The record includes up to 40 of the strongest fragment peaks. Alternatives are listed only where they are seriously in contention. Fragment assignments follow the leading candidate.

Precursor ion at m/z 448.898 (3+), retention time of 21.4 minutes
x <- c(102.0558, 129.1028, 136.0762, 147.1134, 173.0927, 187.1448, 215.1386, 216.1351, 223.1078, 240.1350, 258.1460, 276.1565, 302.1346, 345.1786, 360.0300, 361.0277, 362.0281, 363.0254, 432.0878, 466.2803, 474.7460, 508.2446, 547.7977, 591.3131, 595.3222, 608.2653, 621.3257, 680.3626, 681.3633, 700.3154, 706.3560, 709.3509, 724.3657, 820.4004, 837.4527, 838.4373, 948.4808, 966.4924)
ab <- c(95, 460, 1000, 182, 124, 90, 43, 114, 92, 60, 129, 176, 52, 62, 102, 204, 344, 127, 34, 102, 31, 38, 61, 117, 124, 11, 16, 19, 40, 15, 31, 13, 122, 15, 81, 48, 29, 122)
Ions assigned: 147.1134 [y1 +K]; 466.2803 [y3 +YR]; 595.3222 [y4 +E]; 724.3657 [y5 +E]; 837.4527 [y6 +I]; 966.4924 [y7 +E]; 547.7977 [y8++ +K]; 591.3131 [y9++ +S]; 508.2446 [b4]; 621.3257 [b5 +I]; 129.1028 [y1-H2O]; 706.3560 [y5-H2O]; 948.4808 [y7-H2O]; 474.7460 [y7-H2O++]; 223.1078 [a2]; 216.1351 [internal SK]; 240.1350 [internal KE-H2O]; 258.1460 [internal KE]; 345.1786 [internal SKE]; 102.0558 [immonium E]; 136.0762 [immonium Y]
Proposed sequence: YSKEIEEYRK
How sure: confident, 99%
PTMs: none; Formula: C60H93N15O20; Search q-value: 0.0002; Protein match: High mobility group protein B2 (PF3D7_0817900, Q8IB14); Protein positions: 86-95; Species: Plasmodium falciparum; Precursor neutral mass: 1343.672 Da; Residues the ladder does not order: Y8-R9

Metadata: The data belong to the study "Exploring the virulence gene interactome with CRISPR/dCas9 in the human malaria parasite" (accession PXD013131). Organism: Plasmodium falciparum 3D7. Sample conditions: strain: 3D7. Enzyme: trypsin. For these measurements the instrument was Q Exactive HF-X and fragmentation was done by HCD.